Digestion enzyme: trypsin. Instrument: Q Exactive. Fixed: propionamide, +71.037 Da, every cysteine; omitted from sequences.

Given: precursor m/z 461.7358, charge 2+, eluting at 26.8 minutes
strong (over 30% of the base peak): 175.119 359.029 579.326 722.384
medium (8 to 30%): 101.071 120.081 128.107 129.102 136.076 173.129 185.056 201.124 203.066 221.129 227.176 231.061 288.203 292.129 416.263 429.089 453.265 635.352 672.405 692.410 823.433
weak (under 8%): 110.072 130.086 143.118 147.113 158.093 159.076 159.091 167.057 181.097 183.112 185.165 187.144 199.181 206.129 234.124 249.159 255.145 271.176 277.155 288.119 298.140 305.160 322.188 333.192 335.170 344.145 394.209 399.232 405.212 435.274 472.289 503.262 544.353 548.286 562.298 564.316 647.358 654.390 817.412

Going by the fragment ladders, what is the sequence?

Precursor neutral mass is 921.457 Da (m/z 461.7358, charge state 2+).

y ladder (C-terminus first), start = water + proton (19.018):
y1 175.119: +156.101 = R
y2 288.203: +113.084 = L/I
y3 416.263: +128.060 = Q
y4 579.326: +163.063 = Y
y5 692.410: +113.084 = L/I
From the end of the y ladder to the whole peptide (MH+): 230.05 = tentatively D + D

In the b series, reading runs from the N-terminus and begins at a proton (1.007):
b2 231.061: +230.054 = tentatively D + D
b3 344.145: +113.084 = L/I

Combined: [230.054]LYQLR. These steps give only the mass of each gap. I and L are not distinguished.

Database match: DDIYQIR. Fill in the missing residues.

DD weighs 230.054, for the gap of 230.054.
Peptide mass: 921.456 Da (calculated).

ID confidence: very strong
Peak identities: immonium Q (101.071) | immonium Y (136.076) | y1-NH3 (158.093) | y1 (175.119) | a2 (203.066) | b2 (231.061) | internal IY-CO (249.159) | y2-NH3 (271.176) | internal IY (277.155) | y2 (288.203) | internal YQ (292.129) | b3 (344.145) | y3-NH3 (399.232) | internal IYQ (405.212) | y3 (416.263) | y4-NH3 (562.298) | y4 (579.326) | y5 (692.410)